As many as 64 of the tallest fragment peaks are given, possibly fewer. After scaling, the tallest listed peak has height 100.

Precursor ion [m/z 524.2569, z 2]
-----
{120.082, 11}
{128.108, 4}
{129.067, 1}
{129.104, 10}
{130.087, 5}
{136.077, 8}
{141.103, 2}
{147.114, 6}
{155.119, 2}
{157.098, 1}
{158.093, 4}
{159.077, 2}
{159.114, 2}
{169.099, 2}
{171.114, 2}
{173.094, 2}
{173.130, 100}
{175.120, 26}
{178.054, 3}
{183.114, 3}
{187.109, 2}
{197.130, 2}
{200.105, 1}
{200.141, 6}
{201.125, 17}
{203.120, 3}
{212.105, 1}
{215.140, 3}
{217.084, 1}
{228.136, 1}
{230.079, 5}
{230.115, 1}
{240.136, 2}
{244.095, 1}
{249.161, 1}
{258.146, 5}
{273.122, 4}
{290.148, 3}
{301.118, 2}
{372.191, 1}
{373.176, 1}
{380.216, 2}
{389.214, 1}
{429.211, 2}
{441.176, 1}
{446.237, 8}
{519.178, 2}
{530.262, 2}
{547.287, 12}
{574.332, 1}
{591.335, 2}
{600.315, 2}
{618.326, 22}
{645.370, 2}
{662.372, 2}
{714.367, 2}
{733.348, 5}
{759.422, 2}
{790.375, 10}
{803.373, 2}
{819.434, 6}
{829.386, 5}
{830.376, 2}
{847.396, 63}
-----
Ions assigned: {"y1 +R": 175.120, "y2 +D": 290.148, "y3 +V": 389.214, "y4 +G": 446.237, "y5 +T": 547.287, "y6 +A": 618.326, "y7 +D": 733.348, "y8 +G": 790.375, "y9 +G": 847.396, "b2 +SL": 201.125, "b3 +G": 258.146, "y1-NH3": 158.093, "y2-NH3": 273.122, "y3-NH3": 372.191, "y4-NH3": 429.211, "y5-NH3": 530.262, "y6-H2O": 600.315, "y9-H2O": 829.386, "y9-NH3": 830.376, "b2-H2O": 183.114, "b3-H2O": 240.136, "a2": 173.130, "internal-GV-CO": 129.104, "internal-GV": 157.098, "internal-TG": 159.077, "internal-LG": 171.114, "internal-AT": 173.094, "internal-ATG-H2O": 212.105, "internal-LGG": 228.136, "internal-GGD": 230.079, "internal-ATG": 230.115, "internal-GDA": 244.095, "internal-GGDA": 301.118, "internal-TGVD": 373.176}
Possible identities: {"SLGGDATGVDR": "secure, 99%"}
Error: -0.0 ppm
Bond coverage: 9 of 10
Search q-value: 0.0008
Observed mass: 1046.499 Da
Cleavage: one end was not made by the enzyme
Order not fixed by the main ion series: S1-L2

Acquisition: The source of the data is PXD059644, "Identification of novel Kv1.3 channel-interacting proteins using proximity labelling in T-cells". Taxonomy: Homo sapiens. Proximity-labelling proteomics to find proteins interacting with the Kv1.3 potassium channel in Jurkat T cells. TurboID was fused to the N or C terminus of Kv1.3, or to a C-terminal fusion lacking the PDZ-binding motif, and stably expressed. Biotinylated proteins (streptavidin pull-down) and whole-cell proteomes were compared with untransduced control cells (n=3 per group). Sample details: strain: Jurkat clone E6-1; material: cells; medium: RPMI-1640 with 10% FBS. The protease used was trypsin. Analysis was carried out on Q Exactive. The software merged each recognised isotope cluster into one peak at charge 1.